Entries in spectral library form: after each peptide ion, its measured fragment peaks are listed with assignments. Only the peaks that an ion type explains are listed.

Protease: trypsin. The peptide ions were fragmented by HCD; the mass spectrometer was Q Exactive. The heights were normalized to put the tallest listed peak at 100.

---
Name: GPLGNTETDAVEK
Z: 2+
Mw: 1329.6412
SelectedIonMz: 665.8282
ms2:
- [102.055, 9, "immonium E"]
- [127.087, 72, "a2"]
- [129.102, 36, "y1-H2O"]
- [147.113, 17, "y1"]
- [155.081, 100, "b2"]
- [240.171, 10, "a3"]
- [250.154, 8, "b3-H2O"]
- [258.144, 15, "y2-H2O"]
- [268.165, 8, "b3"]
- [276.155, 10, "y2"]
- [325.187, 8, "b4"]
- [446.260, 7, "y4"]
- [892.418, 11, "y8"]
- [1063.495, 27, "y10"]
Chance of being right: 0.99

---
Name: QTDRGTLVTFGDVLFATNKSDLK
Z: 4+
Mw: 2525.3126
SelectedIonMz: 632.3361
ms2:
- [177.103, 17, "int FG-CO"]
- [205.098, 18, "int FG"]
- [216.098, 16, "int TN"]
- [221.128, 100, "int TF-CO"]
- [233.164, 20, "int LF-CO"]
- [249.123, 19, "int TF"]
- [260.197, 61, "y2"]
- [261.160, 22, "int LF"]
- [272.123, 50, "int GDV"]
- [320.125, 57, "int FGD"]
- [321.157, 17, "b6-H2O 2+"]
- [377.695, 24, "b7-H2O 2+"]
- [421.169, 31, "int TFGD"]
- [462.255, 22, "y4"]
- [478.248, 20, "b9-NH3 2+"]
- [637.312, 68, "b12-H2O 2+"]
- [641.297, 28, "b6-H2O"]
- [642.286, 45, "b6-NH3"]
- [659.311, 41, "b6"]
- [744.401, 47, "a7"]
- [754.390, 21, "b7-H2O"]
- [755.370, 71, "b7-NH3"]
- [772.398, 94, "b7"]
- [805.442, 58, "y7"]
- [843.470, 22, "a8"]
- [853.445, 15, "b8-H2O"]
- [854.440, 34, "b8-NH3"]
- [871.466, 39, "b8"]
- [876.477, 82, "y8"]
- [954.500, 24, "b9-H2O"]
- [972.502, 16, "b9"]
- [1023.551, 87, "y9"]
- [1136.630, 38, "y10"]
Chance of being right: 0.99

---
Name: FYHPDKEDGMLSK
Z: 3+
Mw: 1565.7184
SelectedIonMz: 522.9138
ms2:
- [110.072, 100, "immonium H"]
- [120.081, 87, "immonium F"]
- [129.102, 57, "y1-H2O"]
- [130.086, 25, "y1-NH3"]
- [136.076, 68, "immonium Y"]
- [147.113, 24, "y1"]
- [173.129, 13, "int LS-CO"]
- [183.113, 14, "int LS-H2O"]
- [201.123, 9, "int LS"]
- [216.134, 11, "y2-H2O"]
- [234.144, 30, "y2"]
- [235.119, 15, "int HP"]
- [273.134, 9, "int YH-CO"]
- [283.144, 27, "a2"]
- [301.129, 21, "int YH"]
- [347.228, 13, "y3"]
- [430.187, 13, "b3-H2O"]
- [448.196, 20, "b3"]
- [535.289, 14, "y5"]
- [560.274, 15, "y10 2+"]
- [650.315, 9, "y6"]
- [1119.540, 9, "y10"]
Chance of being right: 0.99